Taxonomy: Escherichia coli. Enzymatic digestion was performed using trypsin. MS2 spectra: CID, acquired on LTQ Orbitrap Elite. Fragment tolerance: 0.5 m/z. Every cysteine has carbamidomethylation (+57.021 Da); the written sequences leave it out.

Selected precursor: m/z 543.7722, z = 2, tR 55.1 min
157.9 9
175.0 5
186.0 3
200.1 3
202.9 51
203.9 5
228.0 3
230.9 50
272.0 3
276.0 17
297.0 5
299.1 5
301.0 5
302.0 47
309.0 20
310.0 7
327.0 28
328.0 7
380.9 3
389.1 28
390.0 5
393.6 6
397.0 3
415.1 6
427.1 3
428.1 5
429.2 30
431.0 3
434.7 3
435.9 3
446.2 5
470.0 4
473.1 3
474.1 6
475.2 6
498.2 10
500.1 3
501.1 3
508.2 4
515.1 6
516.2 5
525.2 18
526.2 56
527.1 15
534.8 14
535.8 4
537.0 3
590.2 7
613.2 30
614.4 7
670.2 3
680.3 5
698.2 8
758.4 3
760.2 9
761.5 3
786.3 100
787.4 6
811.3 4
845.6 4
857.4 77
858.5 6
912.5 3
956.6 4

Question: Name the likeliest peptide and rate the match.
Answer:
- (-17.03)-QSQFSHITR | near certain, 99%

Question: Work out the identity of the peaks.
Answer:
157.9,y1-NH3
175.0,y1
276.0,y2
299.1,a3
309.0,b3-H2O
327.0,b3
389.1,y3
390.0,y3 M+1
474.1,b4
508.2,y4-H2O
526.2,y4
527.1,y4 M+1
534.8,p-H2O^2+
613.2,y5
614.4,y5 M+1
670.2,a6
680.3,b6-H2O
698.2,b6
760.2,y6
811.3,b7

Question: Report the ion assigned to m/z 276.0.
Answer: The annotation at m/z 276.0 is y2, which stands for the last 2 residues (TR), charge 1+.

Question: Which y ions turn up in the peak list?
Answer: y1, y2, y3, y4, y5 and y6.

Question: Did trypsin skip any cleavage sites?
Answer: None present.

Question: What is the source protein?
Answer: ABC transporter ATP-binding protein ModF (modF, P31060), residues 61 to 69.